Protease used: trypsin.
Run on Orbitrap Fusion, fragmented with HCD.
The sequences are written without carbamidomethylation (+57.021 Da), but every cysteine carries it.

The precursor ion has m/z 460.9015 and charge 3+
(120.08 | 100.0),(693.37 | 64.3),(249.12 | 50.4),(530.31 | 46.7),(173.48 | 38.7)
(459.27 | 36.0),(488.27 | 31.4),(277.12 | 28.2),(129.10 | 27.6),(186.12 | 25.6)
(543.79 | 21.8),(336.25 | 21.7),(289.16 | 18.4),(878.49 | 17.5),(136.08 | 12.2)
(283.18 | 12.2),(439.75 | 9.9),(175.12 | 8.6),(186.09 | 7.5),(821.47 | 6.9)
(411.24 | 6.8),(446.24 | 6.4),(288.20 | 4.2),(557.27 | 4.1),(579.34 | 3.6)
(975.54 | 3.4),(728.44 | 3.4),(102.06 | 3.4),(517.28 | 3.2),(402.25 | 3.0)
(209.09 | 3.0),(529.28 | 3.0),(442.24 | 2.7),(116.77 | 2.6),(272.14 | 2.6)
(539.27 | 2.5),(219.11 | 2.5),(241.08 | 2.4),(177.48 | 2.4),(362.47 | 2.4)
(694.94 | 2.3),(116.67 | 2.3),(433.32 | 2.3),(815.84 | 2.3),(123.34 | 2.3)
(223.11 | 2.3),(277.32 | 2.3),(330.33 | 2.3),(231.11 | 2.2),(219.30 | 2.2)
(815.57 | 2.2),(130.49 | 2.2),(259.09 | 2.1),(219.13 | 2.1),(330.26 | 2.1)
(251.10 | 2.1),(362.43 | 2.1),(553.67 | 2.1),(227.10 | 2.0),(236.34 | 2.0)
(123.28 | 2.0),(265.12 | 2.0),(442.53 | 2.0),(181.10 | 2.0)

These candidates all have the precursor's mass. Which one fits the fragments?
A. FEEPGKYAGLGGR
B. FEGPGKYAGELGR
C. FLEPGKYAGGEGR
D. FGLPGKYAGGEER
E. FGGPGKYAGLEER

A = FEEPGKYAGLGGR.

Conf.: confident
Interpreted peaks: y1 175.12, y3 289.16, y4 402.25, y5 459.27, y6 530.31, y7 693.37, y8 821.47, y8++ 411.24, y9 878.49, y9++ 439.75, y10 975.54, y10++ 488.27, b2 277.12, y3-NH3 272.14, y5-NH3 442.24, y11-H2O++ 543.79, a2 249.12, internal GK 186.12, internal EP-H2O 209.09, internal EP 227.10, internal EE-H2O 241.08, internal EE 259.09, internal PGK 283.18, internal PGKY 446.24, internal PGKYA 517.28, imm. E 102.06, imm. F 120.08, imm. Y 136.08